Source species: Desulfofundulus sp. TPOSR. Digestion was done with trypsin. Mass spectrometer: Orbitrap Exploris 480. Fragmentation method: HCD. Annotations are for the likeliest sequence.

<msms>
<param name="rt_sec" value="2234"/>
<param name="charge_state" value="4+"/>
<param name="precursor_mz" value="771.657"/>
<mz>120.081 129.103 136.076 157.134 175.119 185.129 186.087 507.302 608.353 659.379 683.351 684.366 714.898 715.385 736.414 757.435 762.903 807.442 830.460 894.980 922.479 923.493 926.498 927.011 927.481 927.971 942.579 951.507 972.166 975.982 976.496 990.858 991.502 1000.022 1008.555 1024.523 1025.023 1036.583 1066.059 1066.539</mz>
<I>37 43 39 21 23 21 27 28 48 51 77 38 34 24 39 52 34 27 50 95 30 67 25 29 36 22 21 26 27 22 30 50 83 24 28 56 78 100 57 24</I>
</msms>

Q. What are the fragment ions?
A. 175.119 [y1+], 507.302 [y4+], 608.353 [y5+], 736.414 [y6+], 807.442 [y7+], 922.479 [y8+], 927.481 [y15++], 975.982 [y16++], 1024.523 [y17++], 683.351 [y17+++], 990.858 [y26+++], 923.493 [b9+], 1036.583 [b10+], 684.366 [b13++], 926.498 [b17++], 1000.022 [b18++], 120.081 [Imm-F], 136.076 [Imm-Y], 1025.023 [y17++ isotope]

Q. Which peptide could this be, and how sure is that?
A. LGSESRPPVIPPHLLEEFYDAQTGFKR - almost certain, 99%